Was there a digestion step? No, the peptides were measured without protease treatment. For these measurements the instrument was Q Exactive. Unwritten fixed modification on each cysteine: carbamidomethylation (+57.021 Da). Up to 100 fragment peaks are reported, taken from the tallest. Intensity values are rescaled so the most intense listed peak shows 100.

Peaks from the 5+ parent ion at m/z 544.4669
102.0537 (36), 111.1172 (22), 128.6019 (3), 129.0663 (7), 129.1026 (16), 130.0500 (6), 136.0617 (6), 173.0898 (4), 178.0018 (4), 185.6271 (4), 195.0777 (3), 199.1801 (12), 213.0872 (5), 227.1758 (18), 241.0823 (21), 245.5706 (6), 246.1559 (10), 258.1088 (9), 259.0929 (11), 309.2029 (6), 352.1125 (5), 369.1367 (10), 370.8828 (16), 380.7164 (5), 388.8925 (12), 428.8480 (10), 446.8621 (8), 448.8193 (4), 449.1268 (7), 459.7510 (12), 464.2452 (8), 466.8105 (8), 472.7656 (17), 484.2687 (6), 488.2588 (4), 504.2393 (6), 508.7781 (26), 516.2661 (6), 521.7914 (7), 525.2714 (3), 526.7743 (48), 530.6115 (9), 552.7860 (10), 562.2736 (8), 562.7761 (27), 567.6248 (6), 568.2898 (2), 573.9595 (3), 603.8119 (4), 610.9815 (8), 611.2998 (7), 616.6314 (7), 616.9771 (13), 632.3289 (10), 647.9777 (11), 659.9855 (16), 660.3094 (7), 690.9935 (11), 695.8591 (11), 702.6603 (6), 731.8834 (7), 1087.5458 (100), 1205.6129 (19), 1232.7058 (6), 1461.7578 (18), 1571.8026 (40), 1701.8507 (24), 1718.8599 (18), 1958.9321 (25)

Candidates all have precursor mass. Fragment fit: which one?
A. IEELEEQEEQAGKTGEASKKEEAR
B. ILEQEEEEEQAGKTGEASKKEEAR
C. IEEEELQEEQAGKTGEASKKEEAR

ILEQEEEEEQAGKTGEASKKEEAR, choice B. b and y ions matched to peaks: 13 for A, 16 for B and 13 for C.

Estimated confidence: near certain, 99%
Fragment assignments:
- imm. E, 102.05
- internal AG, 129.07
- a2, 199.18
- b2, 227.18
- internal EE-H2O, 241.08
- y2, 246.16
- internal EQ, 258.11
- internal EE, 259.09
- y6++, 380.72
- y8++, 459.75
- y13+++, 464.25
- b4, 484.27
- y4, 504.24
- y15+++, 530.61
- y10++, 552.79
- y17+++, 616.63
- y5, 632.33
- y13++, 695.86
- y19+++, 702.66
- y10-NH3, 1087.55
- y11, 1205.61
- y14, 1461.76
- y15-H2O, 1571.80
- y16-NH3, 1701.85
- y16, 1718.86
- y18-H2O, 1958.93